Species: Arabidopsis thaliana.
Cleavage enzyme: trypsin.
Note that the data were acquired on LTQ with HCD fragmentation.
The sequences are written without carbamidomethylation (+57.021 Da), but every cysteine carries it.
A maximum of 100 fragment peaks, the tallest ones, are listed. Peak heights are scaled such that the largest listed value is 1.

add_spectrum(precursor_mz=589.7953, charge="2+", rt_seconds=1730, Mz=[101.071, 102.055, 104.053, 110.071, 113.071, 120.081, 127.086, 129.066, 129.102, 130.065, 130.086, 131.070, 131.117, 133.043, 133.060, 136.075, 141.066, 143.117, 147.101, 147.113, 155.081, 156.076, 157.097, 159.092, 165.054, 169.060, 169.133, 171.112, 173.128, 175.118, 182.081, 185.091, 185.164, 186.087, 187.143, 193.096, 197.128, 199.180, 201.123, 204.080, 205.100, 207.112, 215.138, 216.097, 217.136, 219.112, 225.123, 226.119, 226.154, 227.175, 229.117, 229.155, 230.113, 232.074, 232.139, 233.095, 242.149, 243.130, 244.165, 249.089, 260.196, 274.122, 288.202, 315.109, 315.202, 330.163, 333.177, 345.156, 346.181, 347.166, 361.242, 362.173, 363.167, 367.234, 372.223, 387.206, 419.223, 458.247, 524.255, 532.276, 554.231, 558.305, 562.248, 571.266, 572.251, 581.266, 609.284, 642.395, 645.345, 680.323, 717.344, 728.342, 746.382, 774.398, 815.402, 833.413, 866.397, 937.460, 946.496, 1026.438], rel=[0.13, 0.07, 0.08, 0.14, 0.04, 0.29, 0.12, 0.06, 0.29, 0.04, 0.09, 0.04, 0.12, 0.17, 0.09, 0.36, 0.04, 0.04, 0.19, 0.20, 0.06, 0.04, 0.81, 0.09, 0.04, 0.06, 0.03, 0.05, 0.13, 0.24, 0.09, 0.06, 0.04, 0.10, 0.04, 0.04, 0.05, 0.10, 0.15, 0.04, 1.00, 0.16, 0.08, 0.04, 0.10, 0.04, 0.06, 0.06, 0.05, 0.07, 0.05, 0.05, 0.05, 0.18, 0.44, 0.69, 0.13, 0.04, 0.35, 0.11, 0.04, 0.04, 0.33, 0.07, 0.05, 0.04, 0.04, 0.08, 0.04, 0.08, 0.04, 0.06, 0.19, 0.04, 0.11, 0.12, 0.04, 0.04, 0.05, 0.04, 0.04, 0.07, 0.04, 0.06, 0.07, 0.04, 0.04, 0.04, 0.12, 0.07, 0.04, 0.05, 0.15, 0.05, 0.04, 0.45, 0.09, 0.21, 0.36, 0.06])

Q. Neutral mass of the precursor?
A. 1177.576 Da, where the mass equals 2 times (m/z − 1.00728).

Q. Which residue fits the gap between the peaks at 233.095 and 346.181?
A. The distance between the peaks is 113.086, which fits the residue mass of leucine or isoleucine (L/I), 113.084.

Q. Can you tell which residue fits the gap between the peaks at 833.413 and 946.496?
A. A gap of 113.083 fits leucine or isoleucine (L/I), residue mass 113.084.

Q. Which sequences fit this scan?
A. TMISTSWGAPK, 0.99

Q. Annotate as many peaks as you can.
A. 104.053 = imm M, 129.102 = y1-H2O, 130.086 = y1-NH3, 147.113 = y1, 159.092 = imm W, 205.100 = a2, 226.119 = internal GAP, 226.154 = y2-H2O, 233.095 = b2, 244.165 = y2, 315.202 = y3, 346.181 = b3, 372.223 = y4, 558.305 = y5, 645.345 = y6, 746.382 = y7, 815.402 = y8-H2O, 833.413 = y8, 946.496 = y9

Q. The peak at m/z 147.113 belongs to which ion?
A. Peak m/z 147.113 -> y1: the last residue (K), charge 1+.

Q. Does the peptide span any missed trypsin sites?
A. None.

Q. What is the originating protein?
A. Selenium-binding protein 1 (SBP1, O23264), residues 215 to 225 (other genes whose proteins hold it: 6).

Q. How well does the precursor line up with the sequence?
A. m/z calculated: 589.7973. Resulting error: -3.5 ppm.